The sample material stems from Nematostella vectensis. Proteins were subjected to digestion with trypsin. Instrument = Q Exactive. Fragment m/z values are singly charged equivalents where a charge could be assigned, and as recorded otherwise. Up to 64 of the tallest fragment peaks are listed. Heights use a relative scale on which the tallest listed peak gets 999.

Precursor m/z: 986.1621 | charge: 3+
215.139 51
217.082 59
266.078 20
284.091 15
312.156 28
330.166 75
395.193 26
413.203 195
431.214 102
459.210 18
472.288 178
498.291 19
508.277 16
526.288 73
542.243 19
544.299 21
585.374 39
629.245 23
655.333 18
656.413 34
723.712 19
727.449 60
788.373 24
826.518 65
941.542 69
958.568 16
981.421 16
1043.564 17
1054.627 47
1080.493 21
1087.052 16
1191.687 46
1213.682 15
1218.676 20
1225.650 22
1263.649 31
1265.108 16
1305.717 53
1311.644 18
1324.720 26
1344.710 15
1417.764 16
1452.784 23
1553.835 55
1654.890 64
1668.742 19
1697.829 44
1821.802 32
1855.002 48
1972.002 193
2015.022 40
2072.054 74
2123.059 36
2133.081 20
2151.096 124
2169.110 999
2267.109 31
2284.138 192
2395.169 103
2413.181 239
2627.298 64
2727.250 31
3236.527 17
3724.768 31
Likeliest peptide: TDLTIEDPGC[Carbamidomethyl]SLTTFNHLDVAALPISR
Estimated confidence: secure
Competing matches: none found
Modifications: carbamidomethylation on C10; Formula: C128H206N34O44S; Calculated monoisotopic mass: 2955.4648 Da; Precursor error: -0.1 ppm; Matched intensity: 80%; From protein: Integrator complex subunit 9 homolog (ints9, A7SBF0)
Fragment assignments: 215.139 = internal LT, 217.082 = b2, 312.156 = b3-H2O, 330.166 = b3, 413.203 = b4-H2O, 431.214 = b4, 459.210 = internal TIED, 472.288 = y4, 526.288 = b5-H2O, 544.299 = b5, 585.374 = y5, 655.333 = b6-H2O, 656.413 = y6, 727.449 = y7, 788.373 = b7, 826.518 = y8, 941.542 = y9, 1054.627 = y10, 1191.687 = y11, 1263.649 = y23^2+, 1305.717 = y12, 1452.784 = y13, 1553.835 = y14, 1654.890 = y15, 1855.002 = y17, 2015.022 = y18, 2072.054 = y19, 2151.096 = y20-H2O, 2169.110 = y20, 2267.109 = y21-NH3, 2284.138 = y21, 2395.169 = y22-H2O, 2413.181 = y22, 2627.298 = y24